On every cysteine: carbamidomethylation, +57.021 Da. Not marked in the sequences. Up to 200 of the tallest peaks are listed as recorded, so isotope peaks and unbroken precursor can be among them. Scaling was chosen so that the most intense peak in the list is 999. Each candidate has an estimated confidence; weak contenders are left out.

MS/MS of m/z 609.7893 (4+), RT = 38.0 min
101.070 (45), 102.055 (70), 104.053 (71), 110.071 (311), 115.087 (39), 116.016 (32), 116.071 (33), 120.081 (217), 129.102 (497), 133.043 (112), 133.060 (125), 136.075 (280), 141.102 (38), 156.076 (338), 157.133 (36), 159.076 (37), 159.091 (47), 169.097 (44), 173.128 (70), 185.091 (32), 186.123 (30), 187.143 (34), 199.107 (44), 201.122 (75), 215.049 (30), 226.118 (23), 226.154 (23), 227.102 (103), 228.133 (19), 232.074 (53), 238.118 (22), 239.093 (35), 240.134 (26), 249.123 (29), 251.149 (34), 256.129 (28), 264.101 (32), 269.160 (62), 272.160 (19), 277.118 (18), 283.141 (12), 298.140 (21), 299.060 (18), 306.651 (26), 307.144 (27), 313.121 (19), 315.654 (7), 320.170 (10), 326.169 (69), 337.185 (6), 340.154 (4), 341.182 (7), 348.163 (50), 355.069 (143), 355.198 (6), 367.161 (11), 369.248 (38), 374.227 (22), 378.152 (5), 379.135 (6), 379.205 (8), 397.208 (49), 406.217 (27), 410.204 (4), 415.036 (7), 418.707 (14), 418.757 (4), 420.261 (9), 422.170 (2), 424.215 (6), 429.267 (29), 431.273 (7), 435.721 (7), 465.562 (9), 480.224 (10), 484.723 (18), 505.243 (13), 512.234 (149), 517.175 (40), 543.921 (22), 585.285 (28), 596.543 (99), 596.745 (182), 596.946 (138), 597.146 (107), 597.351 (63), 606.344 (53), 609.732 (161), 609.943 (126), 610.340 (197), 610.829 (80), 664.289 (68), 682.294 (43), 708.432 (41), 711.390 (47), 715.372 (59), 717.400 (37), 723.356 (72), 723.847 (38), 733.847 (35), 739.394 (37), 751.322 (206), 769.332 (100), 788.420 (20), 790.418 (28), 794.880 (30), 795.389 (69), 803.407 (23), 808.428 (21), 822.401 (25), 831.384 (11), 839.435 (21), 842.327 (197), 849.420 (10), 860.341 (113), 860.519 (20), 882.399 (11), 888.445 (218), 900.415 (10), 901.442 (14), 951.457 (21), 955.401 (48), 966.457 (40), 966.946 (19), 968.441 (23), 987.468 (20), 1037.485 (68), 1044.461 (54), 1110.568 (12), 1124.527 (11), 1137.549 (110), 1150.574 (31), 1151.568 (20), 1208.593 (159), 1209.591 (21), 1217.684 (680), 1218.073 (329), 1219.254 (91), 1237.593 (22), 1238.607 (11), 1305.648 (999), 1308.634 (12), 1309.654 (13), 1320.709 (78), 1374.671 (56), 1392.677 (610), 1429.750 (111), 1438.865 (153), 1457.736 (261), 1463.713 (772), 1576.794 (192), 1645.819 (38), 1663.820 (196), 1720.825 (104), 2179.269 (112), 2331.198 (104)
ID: PEVADTCSLASPASVCRTQHLH 99%
Modifications: only the fixed ones
Calculated monoisotopic mass: 2435.1322 Da
Share of listed intensity explained: 46%
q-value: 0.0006
Protein match: Leukotriene A-4 hydrolase (Lta4h, P24527)
Protein positions: 2-23
Peak annotations: 101.070 (Imm-Q) | 102.055 (Imm-E) | 110.071 (Imm-H) | 133.043 (Imm-C(cam)) | 136.075 (y3^3+) | 141.102 (int PA-28) | 156.076 (y1) | 159.076 (int AS) | 169.097 (int PA) | 173.128 (int SL-28) | 185.091 (int SP) | 199.107 (a2) | 201.122 (int SL) | 227.102 (b2) | 238.118 (int ASP-18) | 251.149 (y2-18) | 256.129 (int ASP) | 269.160 (y2) | 272.160 (int SLA) | 326.169 (b3) | 355.198 (int PASV) | 379.205 (int QHL) | 397.208 (b4) | 406.217 (y3) | 512.234 (b5) | 723.356 (y13-18^2+) | 723.847 (y13-17^2+) | 842.327 (b8-18) | 860.341 (b8) | 951.457 (y7) | 955.401 (b9-18) | 1044.461 (b10) | 1137.549 (y9) | 1208.593 (y10) | 1209.591 (y10 13C) | 1305.648 (y11) | 1374.671 (y12-18) | 1392.677 (y12) | 1463.713 (y13) | 1576.794 (y14) | 1645.819 (y15-18) | 1663.820 (y15)

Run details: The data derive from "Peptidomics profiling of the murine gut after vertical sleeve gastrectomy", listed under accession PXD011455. Material from Mus musculus was analysed. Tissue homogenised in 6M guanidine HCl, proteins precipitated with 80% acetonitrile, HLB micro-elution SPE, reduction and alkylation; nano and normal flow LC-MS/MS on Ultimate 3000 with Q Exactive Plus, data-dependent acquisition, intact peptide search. The experiment did not involve protease digestion of the sample.